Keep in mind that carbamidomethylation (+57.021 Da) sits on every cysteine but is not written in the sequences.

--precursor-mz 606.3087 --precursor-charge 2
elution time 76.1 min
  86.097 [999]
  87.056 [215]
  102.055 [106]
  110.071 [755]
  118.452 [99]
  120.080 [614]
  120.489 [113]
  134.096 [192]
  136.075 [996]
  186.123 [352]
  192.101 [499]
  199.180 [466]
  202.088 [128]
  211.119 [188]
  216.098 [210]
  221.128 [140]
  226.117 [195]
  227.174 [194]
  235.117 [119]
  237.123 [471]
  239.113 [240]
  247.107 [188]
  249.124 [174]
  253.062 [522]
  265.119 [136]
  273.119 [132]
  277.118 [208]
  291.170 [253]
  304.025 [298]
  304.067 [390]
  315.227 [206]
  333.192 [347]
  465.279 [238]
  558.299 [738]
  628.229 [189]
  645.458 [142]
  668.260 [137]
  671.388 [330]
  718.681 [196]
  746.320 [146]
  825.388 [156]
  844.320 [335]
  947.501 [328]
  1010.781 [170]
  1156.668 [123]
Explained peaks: imm. L/I 86.10; imm. Y 136.08; y4 558.30; imm. F 120.08; a2 237.12; y2 333.19; y5 671.39; y7 947.50; b2-H2O 247.11; b2 265.12; imm. E 102.06
Peptide candidates: {"YTFELPQWK": "99%"}
Mods: none
Monoisotopic mass: 1210.6023 Da
Backbone bonds with an ion: 4 of 8
Protein match: non-specific serine/threonine protein kinase (CDPK1, A0A125YH30)
Position in protein: 342-350

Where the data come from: In terms of species, the sample is from Toxoplasma gondii. Proteins were subjected to digestion with trypsin. Instrument for these spectra: Q Exactive HF.